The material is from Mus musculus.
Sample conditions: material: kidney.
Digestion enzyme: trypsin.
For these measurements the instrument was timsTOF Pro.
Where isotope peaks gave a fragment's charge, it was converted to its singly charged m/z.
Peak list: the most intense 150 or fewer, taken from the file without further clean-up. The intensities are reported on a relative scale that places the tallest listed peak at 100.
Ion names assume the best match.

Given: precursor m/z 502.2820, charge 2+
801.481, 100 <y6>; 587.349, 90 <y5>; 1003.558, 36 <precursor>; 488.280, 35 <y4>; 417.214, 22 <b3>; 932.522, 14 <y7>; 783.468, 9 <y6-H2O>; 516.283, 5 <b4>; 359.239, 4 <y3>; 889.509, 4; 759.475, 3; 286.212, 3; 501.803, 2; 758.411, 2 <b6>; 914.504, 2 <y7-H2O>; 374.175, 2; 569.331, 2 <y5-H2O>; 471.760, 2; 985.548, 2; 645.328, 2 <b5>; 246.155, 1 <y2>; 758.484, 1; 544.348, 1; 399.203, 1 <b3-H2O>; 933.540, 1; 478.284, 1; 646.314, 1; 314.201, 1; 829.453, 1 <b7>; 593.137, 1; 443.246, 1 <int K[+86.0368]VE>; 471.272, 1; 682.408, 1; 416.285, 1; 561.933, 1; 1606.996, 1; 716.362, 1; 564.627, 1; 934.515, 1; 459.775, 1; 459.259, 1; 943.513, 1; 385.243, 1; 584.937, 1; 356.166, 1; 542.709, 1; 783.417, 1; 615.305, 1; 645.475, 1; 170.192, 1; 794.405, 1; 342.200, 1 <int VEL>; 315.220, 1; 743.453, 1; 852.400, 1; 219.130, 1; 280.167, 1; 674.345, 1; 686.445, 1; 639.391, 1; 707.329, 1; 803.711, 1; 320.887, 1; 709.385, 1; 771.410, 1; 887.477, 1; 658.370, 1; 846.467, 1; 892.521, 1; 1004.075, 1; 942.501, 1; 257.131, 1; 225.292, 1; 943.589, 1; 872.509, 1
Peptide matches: {"AMK[+86.0368]VELAR": 0.90}
Formula: C43H78N12O13S; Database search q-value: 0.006; From protein: Medium-chain specific acyl-CoA dehydrogenase, mitochondrial (Acadm, P45952); Residues: 327-334; Species: Mus musculus; Specificity: one end was not made by the enzyme